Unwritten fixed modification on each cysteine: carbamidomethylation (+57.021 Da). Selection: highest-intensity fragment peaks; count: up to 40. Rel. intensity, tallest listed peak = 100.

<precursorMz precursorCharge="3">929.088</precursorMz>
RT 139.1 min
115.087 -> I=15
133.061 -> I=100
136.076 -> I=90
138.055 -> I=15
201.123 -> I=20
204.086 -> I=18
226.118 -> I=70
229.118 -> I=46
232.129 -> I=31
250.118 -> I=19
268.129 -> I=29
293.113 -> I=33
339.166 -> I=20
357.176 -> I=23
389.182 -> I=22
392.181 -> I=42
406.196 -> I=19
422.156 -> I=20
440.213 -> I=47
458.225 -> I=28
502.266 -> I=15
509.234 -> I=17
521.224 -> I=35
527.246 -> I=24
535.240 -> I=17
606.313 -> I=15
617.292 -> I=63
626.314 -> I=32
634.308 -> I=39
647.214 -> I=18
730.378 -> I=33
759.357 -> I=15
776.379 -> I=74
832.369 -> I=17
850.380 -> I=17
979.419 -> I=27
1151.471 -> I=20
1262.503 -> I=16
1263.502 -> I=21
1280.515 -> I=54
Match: VEYELSEEGDEPQYLDLPSTATSVN (90%)
Formula: C120H181N27O49 | Monoisotopic mass: 2784.2501 Da | Explained intensity: 80% | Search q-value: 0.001 | Organism: Homo sapiens | Precursor neutral mass: 2784.242 Da | Residues the ladder does not order: V1-E2, S6-E7, G9-D10, P12-L17, P18-S23
Assignments: 133.061 (y1), 136.076 (Imm-Y), 201.123 (a2), 226.118 (PQ internal), 229.118 (b2), 232.129 (y2), 293.113 (EY internal), 357.176 (PSTA internal), 389.182 (PQY internal), 392.181 (b3), 406.196 (YEL internal), 422.156 (EYE internal), 458.225 (PSTAT internal), 502.266 (PQYL internal), 521.224 (b4), 535.240 (EYEL internal), 606.313 (a5), 617.292 (PQYLD internal), 634.308 (b5), 730.378 (PQYLDL internal), 759.357 (y8-NH3), 776.379 (y8), 832.369 (b7-H2O), 850.380 (b7), 979.419 (b8), 1151.471 (b10), 1262.503 (b11-H2O), 1263.502 (b11-H2O iso1), 1280.515 (b11)

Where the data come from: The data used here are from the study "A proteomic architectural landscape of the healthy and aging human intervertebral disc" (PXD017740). The sample analysed here came from Homo sapiens. Experimental condition: material: intervertebral disc; extract: 4M guanidine hydrochloride extract, tryptic peptides; fraction: high pH reversed-phase fraction 2. Protease: trypsin. Mass spectrometer: Orbitrap Fusion Lumos. Fragmentation method: HCD.